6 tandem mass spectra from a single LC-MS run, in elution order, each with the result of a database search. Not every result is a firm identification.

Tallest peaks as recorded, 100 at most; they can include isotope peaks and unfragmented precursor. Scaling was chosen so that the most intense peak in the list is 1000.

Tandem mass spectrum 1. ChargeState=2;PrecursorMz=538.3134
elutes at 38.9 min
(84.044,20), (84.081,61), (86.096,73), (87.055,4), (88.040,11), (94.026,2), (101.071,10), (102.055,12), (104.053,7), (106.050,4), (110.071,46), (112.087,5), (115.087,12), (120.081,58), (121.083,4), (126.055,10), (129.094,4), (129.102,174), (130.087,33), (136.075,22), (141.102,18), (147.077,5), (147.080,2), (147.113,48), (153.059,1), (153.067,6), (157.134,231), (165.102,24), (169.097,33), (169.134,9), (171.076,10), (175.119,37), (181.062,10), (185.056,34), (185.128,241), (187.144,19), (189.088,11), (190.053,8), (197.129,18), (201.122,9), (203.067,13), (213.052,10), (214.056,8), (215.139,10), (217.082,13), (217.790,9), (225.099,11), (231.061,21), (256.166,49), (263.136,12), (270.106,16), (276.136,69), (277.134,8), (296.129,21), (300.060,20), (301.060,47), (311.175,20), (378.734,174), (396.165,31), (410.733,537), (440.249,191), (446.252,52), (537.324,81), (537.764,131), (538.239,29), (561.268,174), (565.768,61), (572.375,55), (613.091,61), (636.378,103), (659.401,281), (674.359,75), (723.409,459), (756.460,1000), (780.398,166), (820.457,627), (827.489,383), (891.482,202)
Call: ALAPSTM[+15.9949]KIK
ID confidence: 99%
Modified residues: oxidation on M7 | Calculated mass: 1074.6107 Da
Fragment annotation: 147.113 [y1+] | 636.378 [y5+] | 723.409 [y6+] | 820.457 [y7+] | 410.733 [y7++] | 446.252 [y8++] | 185.128 [b2+] | 256.166 [b3+] | 440.249 [b5+] | 129.102 [y1-H2O+] | 130.087 [y1-NH3+] | 572.375 [y5-CH4SO+] | 756.460 [y7-CH4SO+] | 378.734 [y7-CH4SO++] | 157.134 [a2+] | 141.102 [AP-CO internal] | 169.097 [AP internal] | 171.076 [ST-H2O internal] | 189.088 [ST internal] | 276.136 [M[+15.9949]K internal] | 561.268 [PSTM[+15.9949]K internal] | 674.359 [PSTM[+15.9949]KI internal] | 84.081 [imm(K-NH3)] | 86.096 [imm(L/I)] | 104.053 [imm(M)]

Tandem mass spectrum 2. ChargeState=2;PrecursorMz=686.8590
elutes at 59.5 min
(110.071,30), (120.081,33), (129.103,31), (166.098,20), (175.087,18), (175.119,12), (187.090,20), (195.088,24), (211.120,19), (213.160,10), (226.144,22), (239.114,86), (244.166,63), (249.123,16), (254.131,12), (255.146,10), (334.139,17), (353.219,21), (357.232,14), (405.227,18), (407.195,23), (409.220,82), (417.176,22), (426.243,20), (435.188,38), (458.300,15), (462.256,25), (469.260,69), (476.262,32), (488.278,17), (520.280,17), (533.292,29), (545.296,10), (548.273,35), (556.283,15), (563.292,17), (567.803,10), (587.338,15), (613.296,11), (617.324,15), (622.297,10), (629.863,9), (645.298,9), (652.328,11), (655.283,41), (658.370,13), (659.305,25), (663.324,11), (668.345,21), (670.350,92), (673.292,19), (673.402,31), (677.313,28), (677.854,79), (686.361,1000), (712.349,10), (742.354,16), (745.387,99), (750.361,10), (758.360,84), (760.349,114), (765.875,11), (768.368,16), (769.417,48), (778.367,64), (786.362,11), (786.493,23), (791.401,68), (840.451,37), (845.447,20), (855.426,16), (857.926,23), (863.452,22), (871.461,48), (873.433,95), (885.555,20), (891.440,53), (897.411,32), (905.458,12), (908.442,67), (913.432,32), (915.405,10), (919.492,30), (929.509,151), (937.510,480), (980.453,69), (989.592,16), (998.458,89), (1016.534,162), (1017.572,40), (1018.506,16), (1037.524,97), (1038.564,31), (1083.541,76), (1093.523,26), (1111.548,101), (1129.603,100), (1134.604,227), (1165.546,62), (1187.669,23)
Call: HTPSSYIETLPK
ID confidence: 65%
Fragment annotation: 244.166 [y2+] | 458.300 [y4+] | 587.338 [y5+] | 1134.604 [y10+] | 567.803 [y10++] | 239.114 [b2+] | 673.292 [b6+] | 786.362 [b7+] | 915.405 [b8+] | 129.103 [y1-H2O+] | 655.283 [b6-H2O+] | 768.368 [b7-H2O+] | 897.411 [b8-H2O+] | 998.458 [b9-H2O+] | 1111.548 [b10-H2O+] | 556.283 [b10-H2O++] | 211.120 [a2+] | 645.298 [a6+] | 677.854 [prec-H2O++] | 435.188 [PSSY internal] | 548.273 [PSSYI internal] | 677.313 [PSSYIE internal] | 110.071 [imm(H)]

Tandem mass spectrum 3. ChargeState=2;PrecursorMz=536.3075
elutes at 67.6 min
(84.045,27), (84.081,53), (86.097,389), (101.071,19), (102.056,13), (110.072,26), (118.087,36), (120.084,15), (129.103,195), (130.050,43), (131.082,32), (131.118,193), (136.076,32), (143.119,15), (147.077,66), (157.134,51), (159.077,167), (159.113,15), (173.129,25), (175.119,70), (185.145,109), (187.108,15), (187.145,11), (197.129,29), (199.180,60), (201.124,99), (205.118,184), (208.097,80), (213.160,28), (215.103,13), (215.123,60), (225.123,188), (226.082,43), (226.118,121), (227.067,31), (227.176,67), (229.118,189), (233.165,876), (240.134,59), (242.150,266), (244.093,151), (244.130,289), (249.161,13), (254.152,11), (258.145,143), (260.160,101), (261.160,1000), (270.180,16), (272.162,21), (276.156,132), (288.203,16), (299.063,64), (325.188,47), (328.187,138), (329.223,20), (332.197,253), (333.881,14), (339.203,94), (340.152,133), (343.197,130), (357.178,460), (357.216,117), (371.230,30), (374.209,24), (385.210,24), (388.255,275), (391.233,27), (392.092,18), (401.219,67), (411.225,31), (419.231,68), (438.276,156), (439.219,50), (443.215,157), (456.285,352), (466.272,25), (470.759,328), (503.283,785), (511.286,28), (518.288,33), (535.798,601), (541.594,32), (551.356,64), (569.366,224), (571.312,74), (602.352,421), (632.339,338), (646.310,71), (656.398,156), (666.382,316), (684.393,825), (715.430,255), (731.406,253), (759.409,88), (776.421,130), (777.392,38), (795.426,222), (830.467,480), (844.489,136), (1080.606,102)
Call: LQDLVDKLQ
ID confidence: 99%
Modified residues: none | Calculated mass: 1070.5972 Da
Fragment annotation: 147.077 [y1+] | 260.160 [y2+] | 388.255 [y3+] | 503.283 [y4+] | 602.352 [y5+] | 715.430 [y6+] | 830.467 [y7+] | 242.150 [b2+] | 357.178 [b3+] | 130.050 [y1-NH3+] | 371.230 [y3-NH3+] | 470.759 [y8-H2O++] | 225.123 [b2-NH3+] | 340.152 [b3-NH3+] | 795.426 [b7-NH3+] | 328.187 [DLV internal] | 343.197 [VDK internal] | 357.216 [DKL internal] | 443.215 [DLVD internal] | 456.285 [LVDK internal] | 84.045 [imm(Q-NH3)] | 84.081 [imm(K-NH3)] | 86.097 [imm(L/I)] | 101.071 [imm(Q)]

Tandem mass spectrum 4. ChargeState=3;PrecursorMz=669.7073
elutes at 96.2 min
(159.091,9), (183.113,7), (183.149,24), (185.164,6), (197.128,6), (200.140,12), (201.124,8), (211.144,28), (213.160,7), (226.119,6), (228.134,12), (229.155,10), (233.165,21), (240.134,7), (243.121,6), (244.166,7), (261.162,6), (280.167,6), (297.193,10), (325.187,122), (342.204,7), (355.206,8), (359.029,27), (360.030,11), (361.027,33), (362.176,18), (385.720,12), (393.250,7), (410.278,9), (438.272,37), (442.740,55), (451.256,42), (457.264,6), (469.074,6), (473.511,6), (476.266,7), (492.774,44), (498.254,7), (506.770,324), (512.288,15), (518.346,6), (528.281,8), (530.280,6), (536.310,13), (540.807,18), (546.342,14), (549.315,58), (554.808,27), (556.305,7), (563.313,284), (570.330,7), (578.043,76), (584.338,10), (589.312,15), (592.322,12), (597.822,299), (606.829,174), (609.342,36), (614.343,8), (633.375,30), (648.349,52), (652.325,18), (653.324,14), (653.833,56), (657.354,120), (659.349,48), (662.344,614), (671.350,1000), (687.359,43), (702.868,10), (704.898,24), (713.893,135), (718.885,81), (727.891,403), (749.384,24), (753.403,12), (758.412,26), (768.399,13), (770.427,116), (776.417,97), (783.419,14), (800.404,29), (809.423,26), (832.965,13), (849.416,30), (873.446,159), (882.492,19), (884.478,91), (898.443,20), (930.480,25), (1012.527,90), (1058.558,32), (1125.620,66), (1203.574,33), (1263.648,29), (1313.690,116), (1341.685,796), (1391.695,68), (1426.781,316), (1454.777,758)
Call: RLYLSHNQLSEIPLNLP
ID confidence: 99%
Modified residues: none | Calculated mass: 2006.0949 Da | Protein's organism: Mus musculus
Fragment annotation: 229.155 [y2+] | 882.492 [y8+] | 546.342 [b4+] | 633.375 [b5+] | 770.427 [b6+] | 385.720 [b6++] | 884.478 [b7+] | 442.740 [b7++] | 1012.527 [b8+] | 506.770 [b8++] | 1125.620 [b9+] | 563.313 [b9++] | 606.829 [b10++] | 1341.685 [b11+] | 671.350 [b11++] | 1454.777 [b12+] | 727.891 [b12++] | 776.417 [b13++] | 832.965 [b14++] | 211.144 [y2-H2O+] | 325.187 [y3-H2O+] | 438.272 [y4-H2O+] | 536.310 [y5-NH3+] | 753.403 [b6-NH3+] | 498.254 [b8-NH3++] | 597.822 [b10-H2O++] | 662.344 [b11-H2O++] | 718.885 [b12-H2O++] | 518.346 [a4+] | 1313.690 [a11+] | 1426.781 [a12+] | 183.113 [LS-H2O internal] | 200.140 [LN-CO internal] | 201.124 [LS internal] | 228.134 [LN internal]

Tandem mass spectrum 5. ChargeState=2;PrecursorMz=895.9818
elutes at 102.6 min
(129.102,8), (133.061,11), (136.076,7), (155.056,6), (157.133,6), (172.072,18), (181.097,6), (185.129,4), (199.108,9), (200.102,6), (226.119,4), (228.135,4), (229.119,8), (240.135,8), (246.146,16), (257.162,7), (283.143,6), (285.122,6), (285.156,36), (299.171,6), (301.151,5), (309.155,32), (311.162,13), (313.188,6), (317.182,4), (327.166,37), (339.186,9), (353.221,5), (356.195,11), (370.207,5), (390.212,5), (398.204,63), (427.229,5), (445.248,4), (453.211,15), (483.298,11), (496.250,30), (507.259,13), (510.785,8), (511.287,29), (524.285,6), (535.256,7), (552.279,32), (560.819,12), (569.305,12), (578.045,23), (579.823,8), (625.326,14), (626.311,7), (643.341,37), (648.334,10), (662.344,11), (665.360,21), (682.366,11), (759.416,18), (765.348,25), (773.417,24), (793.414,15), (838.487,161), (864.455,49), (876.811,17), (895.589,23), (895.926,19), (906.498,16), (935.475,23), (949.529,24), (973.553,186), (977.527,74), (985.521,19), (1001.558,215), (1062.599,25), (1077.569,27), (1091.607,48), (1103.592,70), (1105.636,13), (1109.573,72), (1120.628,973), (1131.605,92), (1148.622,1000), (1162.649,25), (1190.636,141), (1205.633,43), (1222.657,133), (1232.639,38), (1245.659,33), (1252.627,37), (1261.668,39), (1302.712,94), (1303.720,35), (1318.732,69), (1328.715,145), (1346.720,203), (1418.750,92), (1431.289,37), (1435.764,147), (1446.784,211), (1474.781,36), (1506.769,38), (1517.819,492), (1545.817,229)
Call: GNLANVIRYFPTQALN
ID confidence: 99%
Modified residues: none | Calculated mass: 1789.9475 Da
Fragment annotation: 133.061 [y1+] | 246.146 [y2+] | 317.182 [y3+] | 643.341 [y6+] | 1109.573 [y9+] | 1222.657 [y10+] | 1435.764 [y12+] | 172.072 [b2+] | 285.156 [b3+] | 356.195 [b4+] | 569.305 [b6+] | 838.487 [b8+] | 1001.558 [b9+] | 1148.622 [b10+] | 1346.720 [b12+] | 1474.781 [b13+] | 1545.817 [b14+] | 773.417 [b14++] | 228.135 [y2-H2O+] | 229.119 [y2-NH3+] | 299.171 [y3-H2O+] | 427.229 [y4-H2O+] | 625.326 [y6-H2O+] | 626.311 [y6-NH3+] | 1205.633 [y10-NH3+] | 1418.750 [y12-NH3+] | 453.211 [b5-NH3+] | 552.279 [b6-NH3+] | 665.360 [b7-NH3+] | 1131.605 [b10-NH3+] | 1328.715 [b12-H2O+] | 257.162 [a3+] | 973.553 [a9+] | 1120.628 [a10+] | 1318.732 [a12+] | 1446.784 [a13+] | 1517.819 [a14+] | 157.133 [LA-CO internal] | 181.097 [PT-H2O internal] | 185.129 [LA internal] | 199.108 [PT internal] | 200.102 [QA internal] | 301.151 [TQA internal] | 309.155 [PTQ-H2O internal] | 313.188 [QAL internal] | 327.166 [PTQ internal] | 398.204 [PTQA internal] | 511.287 [PTQAL internal] | 136.076 [imm(Y)]

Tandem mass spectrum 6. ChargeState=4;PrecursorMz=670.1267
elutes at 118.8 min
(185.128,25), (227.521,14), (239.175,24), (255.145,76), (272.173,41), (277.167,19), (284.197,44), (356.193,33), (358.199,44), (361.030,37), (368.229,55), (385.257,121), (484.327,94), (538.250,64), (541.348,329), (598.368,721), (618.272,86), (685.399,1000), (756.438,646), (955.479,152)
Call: LAVANDEELNQLLKGVTIASGGVLPR
ID confidence: 90%
Modified residues: none | Calculated mass: 2676.4810 Da | Protein's organism: Mus musculus
Fragment annotation: 272.173 [y2+] | 385.257 [y3+] | 484.327 [y4+] | 541.348 [y5+] | 598.368 [y6+] | 685.399 [y7+] | 756.438 [y8+] | 185.128 [b2+] | 284.197 [b3+] | 955.479 [b9+] | 255.145 [y2-NH3+] | 368.229 [y3-NH3+] | 356.193 [LNQ internal]

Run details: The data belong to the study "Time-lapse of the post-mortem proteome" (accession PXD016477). Organism of origin: Mus musculus. Recorded for this sample: strain: CBB6F1; material: mandible (dentary); genotype: wild type; treatment: post-mortem at 21 °C; time: 24 h post-mortem. The digestion used trypsin. Data acquired on Q Exactive.